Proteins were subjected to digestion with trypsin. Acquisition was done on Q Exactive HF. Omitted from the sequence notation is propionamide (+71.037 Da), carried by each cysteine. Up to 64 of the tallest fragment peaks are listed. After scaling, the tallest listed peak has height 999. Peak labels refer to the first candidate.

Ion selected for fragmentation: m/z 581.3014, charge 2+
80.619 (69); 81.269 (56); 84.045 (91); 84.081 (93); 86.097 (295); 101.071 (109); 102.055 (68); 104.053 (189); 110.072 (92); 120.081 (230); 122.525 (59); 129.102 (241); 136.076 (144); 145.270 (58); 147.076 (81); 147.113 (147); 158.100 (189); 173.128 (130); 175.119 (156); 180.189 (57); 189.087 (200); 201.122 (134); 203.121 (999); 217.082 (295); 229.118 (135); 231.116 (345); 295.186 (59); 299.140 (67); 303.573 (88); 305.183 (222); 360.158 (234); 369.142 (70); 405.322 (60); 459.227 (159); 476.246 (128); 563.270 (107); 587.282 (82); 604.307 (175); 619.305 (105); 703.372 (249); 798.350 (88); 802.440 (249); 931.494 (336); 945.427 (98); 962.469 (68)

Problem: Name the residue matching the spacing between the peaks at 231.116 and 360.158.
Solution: The spacing comes out at 129.042. That corresponds to glutamate (E), residue mass 129.043.

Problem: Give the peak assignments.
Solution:
147.113: y1 +K
476.246: y4 +NQS
604.307: y5 +Q
703.372: y6 +V
802.440: y7 +V
231.116: b2 +MV
360.158: b3 +E
459.227: b4 +V
129.102: y1-H2O
587.282: y5-NH3
203.121: a2
201.122: int VE-CO
229.118: int VE
84.045: imm E-H2O
84.081: imm K-NH3
101.071: imm Q
102.055: imm E
104.053: imm M

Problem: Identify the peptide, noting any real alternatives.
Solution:
#1 MVEVVQNQSK, high